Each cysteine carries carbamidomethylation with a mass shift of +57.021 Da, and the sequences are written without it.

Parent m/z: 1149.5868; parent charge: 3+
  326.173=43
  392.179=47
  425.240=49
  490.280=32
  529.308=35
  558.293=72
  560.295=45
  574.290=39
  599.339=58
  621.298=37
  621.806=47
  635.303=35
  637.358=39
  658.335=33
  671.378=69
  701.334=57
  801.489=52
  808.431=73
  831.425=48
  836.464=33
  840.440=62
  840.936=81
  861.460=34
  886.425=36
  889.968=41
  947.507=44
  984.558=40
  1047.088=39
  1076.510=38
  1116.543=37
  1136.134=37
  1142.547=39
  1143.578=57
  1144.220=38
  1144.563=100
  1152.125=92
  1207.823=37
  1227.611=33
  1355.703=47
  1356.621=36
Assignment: no peptide assigned

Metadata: Source organism: Adineta vaga. Sample details: material: whole animal soluble protein extract. Peptides were produced with trypsin as the protease. MS instrument: timsTOF Pro.